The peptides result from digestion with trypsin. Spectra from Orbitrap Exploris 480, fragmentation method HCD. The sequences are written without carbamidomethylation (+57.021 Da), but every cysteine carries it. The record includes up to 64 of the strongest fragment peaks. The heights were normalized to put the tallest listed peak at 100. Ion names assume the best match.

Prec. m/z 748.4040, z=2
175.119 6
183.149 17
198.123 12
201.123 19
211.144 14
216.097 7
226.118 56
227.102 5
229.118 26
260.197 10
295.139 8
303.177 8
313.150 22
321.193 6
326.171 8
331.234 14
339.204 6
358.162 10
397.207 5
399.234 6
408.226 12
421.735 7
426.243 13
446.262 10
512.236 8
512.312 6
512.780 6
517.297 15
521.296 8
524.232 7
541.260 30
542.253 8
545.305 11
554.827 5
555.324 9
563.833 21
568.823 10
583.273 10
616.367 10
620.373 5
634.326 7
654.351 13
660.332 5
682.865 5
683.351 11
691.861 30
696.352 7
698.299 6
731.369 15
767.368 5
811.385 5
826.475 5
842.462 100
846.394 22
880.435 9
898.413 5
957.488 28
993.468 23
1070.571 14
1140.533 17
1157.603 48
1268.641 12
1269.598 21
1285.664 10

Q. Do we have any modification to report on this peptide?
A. None to report.

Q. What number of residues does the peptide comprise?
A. It has 14 residues.

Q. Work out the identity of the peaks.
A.
| m/z | ion |
|---|---|
| 260.197 | y2 +IK |
| 331.234 | y3 +A |
| 446.262 | y4 +D |
| 517.297 | y5 +A |
| 616.367 | y6 +V |
| 842.462 | y8 +PE |
| 421.735 | y8²⁺ |
| 957.488 | y9 +D |
| 1070.571 | y10 +L |
| 1157.603 | y11 +S |
| 1285.664 | y12 +Q |
| 691.861 | y13²⁺ +P |
| 211.144 | b2 +IP |
| 339.204 | b3 +Q |
| 654.351 | b6 +SLD |
| 880.435 | b8 +PE |
| 1268.641 | y12-NH3 |
| 634.326 | y12-H2O²⁺ |
| 682.865 | y13-H2O²⁺ |
| 683.351 | y13-NH3²⁺ |
| 321.193 | b3-H2O |
| 408.226 | b4-H2O |
| 183.149 | a2 |
| 198.123 | int(PQ-CO) |
| 201.123 | int(SL) |
| 216.097 | int(QS) |
| 226.118 | int(PQ) |
| 227.102 | int(PE) |
| 295.139 | int(PQS-H2O) |
| 313.150 | int(PQS) |
| 326.171 | int(LDP) |
| 397.207 | int(PEVA) |
| 512.236 | int(PEVAD) |
| 541.260 | int(PQSLD) |
| 583.273 | int(PEVADA) |

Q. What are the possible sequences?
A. IPQSLDPEVADAIK
Certainty: 99%
Could also be: none in contention
Further peaks fit a co-eluting peptide: VEEFFDADIEQR/2 at m/z 749.35, with y1 175.119, b2 229.118, y2 303.177, b3 358.162, y4 545.305, y5 660.332, y6 731.369, y7 846.394, y8 993.468, y9 1140.533